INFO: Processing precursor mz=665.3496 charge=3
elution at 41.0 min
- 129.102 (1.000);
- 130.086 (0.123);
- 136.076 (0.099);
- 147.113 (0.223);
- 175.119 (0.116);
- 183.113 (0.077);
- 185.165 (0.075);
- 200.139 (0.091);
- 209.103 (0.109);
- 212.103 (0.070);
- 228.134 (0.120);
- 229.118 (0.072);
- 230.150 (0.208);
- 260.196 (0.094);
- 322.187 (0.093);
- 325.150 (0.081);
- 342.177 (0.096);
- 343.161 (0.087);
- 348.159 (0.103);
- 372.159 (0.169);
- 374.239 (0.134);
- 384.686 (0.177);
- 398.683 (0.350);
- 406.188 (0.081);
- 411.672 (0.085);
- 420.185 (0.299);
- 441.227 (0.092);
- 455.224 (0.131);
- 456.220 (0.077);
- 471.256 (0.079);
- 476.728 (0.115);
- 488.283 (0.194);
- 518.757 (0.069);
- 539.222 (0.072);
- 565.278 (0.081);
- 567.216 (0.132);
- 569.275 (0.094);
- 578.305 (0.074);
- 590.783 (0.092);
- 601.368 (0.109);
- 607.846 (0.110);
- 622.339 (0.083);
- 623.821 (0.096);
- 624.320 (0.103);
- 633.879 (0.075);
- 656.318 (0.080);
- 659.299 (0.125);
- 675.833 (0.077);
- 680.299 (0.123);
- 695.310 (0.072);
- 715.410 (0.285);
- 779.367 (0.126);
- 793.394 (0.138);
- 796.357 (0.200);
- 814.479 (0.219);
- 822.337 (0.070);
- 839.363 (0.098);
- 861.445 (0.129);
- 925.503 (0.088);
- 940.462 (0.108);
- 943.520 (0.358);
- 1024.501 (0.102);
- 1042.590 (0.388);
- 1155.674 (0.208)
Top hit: [Carbamyl]-TKENDAHLVEVNLNNIK
Assignment confidence: 0.99
Not ruled out: none
Calculated mass: 1993.0229 Da; Precursor mass error: +2.1 ppm; Cleavages seen: 11 of 16; Species: Homo sapiens; Order not fixed by the main ion series: T1-K2, E3-H7
Identified fragments:
y1 147.113
y2 260.196
y3 374.239
y4 488.283
y5 601.368
y6 715.410
y7 814.479
y8 943.520
y9 1042.590
y10 1155.674
y15^2 861.445
b7 839.363
b7^2 420.185
b8^2 476.728
b10^2 590.783
y1-18 129.102
y1-17 130.086
y4-17 471.256
b7-17 822.337
b7-17^2 411.672
internal AHL 322.187
internal EVN-18 325.150
internal NLN 342.177
internal EVN 343.161
internal NLNN 456.220

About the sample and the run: Origin (species): Homo sapiens. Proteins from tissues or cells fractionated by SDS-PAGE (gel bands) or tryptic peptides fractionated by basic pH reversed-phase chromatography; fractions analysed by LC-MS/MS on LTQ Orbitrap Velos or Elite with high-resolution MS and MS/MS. Experimental condition: clinical group: histologically normal; time: fetal; material: testis; extract: basic reversed-phase peptide fractionation; method: basic reversed-phase fractionation, LTQ Orbitrap Elite; fraction: 19. Digestion of the proteins employed trypsin. Fragmentation = HCD.